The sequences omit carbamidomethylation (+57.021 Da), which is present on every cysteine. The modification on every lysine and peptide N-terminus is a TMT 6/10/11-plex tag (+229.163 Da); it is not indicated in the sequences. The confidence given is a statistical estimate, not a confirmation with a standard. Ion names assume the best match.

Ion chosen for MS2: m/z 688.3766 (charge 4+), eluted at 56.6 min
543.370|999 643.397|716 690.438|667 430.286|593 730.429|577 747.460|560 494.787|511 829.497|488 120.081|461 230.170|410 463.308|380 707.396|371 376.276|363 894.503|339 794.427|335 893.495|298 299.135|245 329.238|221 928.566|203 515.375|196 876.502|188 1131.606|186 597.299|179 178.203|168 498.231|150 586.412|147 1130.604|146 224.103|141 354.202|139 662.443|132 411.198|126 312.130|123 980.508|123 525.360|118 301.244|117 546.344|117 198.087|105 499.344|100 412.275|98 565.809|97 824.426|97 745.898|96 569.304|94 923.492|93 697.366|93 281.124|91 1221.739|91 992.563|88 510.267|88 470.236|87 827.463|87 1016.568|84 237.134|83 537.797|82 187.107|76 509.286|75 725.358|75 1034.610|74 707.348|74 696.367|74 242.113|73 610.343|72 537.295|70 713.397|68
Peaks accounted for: F immonium = 120.08, internal SV = 187.11, tag ion = 230.17, internal HV = 237.13, a1 = 301.24, internal SSH = 312.13, b1 = 329.24, y4 2+ = 354.20, y1 = 376.28, internal VSSH = 411.20, b2-H2O = 412.28, b2 = 430.29, y2 = 463.31, a3 = 515.38, b3-H2O = 525.36, b3 = 543.37, y3-CH4SO = 546.34, y3 = 610.34, y4-CH4SO = 643.40, a4 = 662.44, b4 = 690.44, y4 = 707.40, y5-CH4SO = 730.43, b5 = 747.46, y5 = 794.43, y6-CH4SO = 829.50, b6 = 876.50, y6 = 893.50, y6 13C = 894.50, y7-CH4SO = 928.57, y7 = 992.56, b8-H2O = 1016.57, b10-H2O = 1130.60, b10-H2O 13C = 1131.61
Top candidate: VTIFGESAGGISVSSHVVSPM[Oxidation]SK, probability 99%
Modifications: oxidation on M21 | Molecular formula: C115[13C]8H202N28[15N]2O38S | Calculated monoisotopic mass: 2749.4726 Da | Precursor mass error: +1.7 ppm | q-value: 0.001

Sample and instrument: The biological material was derived from Mus musculus. Sample conditions: run type: fraction series; material: liver; genotype: Hlcs floxed; time: 24 h fasted; tmt mix: eGFP-injected control and iCre-injected Hlcs liver knockout; fraction: 11. The protein sample was treated with trypsin for digestion. Measured on Orbitrap Fusion Lumos (HCD).